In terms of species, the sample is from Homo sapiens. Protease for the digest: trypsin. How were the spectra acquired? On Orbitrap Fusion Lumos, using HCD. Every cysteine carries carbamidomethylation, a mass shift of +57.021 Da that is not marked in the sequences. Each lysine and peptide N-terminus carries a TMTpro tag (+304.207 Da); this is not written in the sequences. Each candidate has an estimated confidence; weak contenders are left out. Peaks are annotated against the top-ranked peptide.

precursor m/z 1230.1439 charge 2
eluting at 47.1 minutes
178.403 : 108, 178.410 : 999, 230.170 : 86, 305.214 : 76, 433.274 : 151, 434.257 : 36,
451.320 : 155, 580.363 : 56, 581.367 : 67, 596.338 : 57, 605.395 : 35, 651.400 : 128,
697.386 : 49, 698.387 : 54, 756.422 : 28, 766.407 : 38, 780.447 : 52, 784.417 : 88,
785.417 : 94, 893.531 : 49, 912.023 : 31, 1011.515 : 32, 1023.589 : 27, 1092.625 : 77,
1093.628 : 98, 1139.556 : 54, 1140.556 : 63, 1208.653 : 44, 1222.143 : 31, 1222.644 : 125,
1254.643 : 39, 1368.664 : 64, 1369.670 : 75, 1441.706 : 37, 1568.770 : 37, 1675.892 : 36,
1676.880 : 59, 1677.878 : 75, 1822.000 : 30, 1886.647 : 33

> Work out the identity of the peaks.
y1 (451.320) | y2 (580.363) | y3 (651.400) | y4 (780.447) | y5 (893.531) | y7 (1092.625) | b1 (433.274) | b2 (596.338) | b3 (697.386) | b4 (784.417) | b7 (1139.556) | b4-H2O (766.407) | a4 (756.422) | whole tag (305.214) | y7 13C (1093.628) | b7 13C (1140.556)

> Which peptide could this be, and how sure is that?
QYTSPEEIDAQLQ(deam)AEK [high, 99%]

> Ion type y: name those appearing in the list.
y1, y2, y3, y4, y5 and y7.

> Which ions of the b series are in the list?
b1, b2, b3, b4 and b7.

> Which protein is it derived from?
28 kDa heat- and acid-stable phosphoprotein (PDAP1, Q13442), residues 16 to 31.

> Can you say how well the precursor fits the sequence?
The calculated m/z comes out at 1230.1435, for an error of +0.3 ppm.